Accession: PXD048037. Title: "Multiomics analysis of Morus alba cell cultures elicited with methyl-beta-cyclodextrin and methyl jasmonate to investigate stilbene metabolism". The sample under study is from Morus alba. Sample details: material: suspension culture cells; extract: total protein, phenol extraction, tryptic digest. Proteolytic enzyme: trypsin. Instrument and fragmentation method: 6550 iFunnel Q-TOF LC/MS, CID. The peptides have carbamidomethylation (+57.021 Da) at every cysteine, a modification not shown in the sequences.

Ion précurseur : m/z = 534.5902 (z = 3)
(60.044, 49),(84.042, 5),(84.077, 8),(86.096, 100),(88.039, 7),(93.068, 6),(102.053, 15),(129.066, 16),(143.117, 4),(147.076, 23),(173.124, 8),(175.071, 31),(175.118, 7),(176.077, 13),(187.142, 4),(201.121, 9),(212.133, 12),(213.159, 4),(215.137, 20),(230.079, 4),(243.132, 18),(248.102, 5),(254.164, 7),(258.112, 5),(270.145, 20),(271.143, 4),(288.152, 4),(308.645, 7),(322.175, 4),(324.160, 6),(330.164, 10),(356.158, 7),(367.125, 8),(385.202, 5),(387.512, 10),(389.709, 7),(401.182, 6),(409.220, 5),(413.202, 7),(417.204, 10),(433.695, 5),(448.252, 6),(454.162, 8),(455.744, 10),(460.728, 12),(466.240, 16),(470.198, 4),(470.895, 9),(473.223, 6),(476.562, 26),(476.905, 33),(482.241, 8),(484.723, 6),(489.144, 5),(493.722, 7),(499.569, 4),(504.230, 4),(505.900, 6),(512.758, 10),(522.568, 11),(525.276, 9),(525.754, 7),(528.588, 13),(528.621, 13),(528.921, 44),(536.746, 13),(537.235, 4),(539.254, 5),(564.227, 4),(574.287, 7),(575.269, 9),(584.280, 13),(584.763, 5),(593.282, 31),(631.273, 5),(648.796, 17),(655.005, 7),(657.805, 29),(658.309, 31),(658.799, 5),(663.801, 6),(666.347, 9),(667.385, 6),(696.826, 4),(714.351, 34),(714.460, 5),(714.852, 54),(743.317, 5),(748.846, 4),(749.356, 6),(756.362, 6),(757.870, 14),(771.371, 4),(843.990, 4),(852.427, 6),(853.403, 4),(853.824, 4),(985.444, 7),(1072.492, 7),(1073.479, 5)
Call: SSIELSTSDYDKEK
ID confidence: almost certain, 99%
Lower-ranked matches: none found
Modifications: none; Molecular formula: C67H108N16O29; Monoisotopic mass: 1600.7468 Da; Backbone bonds with an ion: 7 of 13; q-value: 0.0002; Precursor neutral mass: 1600.749 Da; Order not fixed by the main ion series: T7-K12, E13-K14
Fragment ions: 60.04 -> a1 | 86.10 -> L/I immonium | 88.04 -> D immonium | 147.08 -> a2 | 175.07 -> b2 | 201.12 -> internal SI | 215.14 -> internal IE-CO | 243.13 -> internal IE | 270.15 -> b3-H2O | 288.15 -> b3 | 330.16 -> internal SIE | 417.20 -> b4 | 433.70 -> y7-H2O 2+ | 484.72 -> y8-NH3 2+ | 528.59 -> prec-H2O 3+ | 528.92 -> prec-NH3 3+ | 536.75 -> y9 2+ | 584.28 -> y10-H2O 2+ | 584.76 -> y10-NH3 2+ | 593.28 -> y10 2+ | 648.80 -> y11-H2O 2+ | 657.81 -> y11 2+ | 658.31 -> y11 2+ M+1 | 663.80 -> b12 2+ | 714.35 -> y12 2+ | 714.85 -> y12 2+ M+1 | 748.85 -> y13-H2O 2+ | 749.36 -> y13-NH3 2+ | 757.87 -> y13 2+ | 985.44 -> y8 | 1072.49 -> y9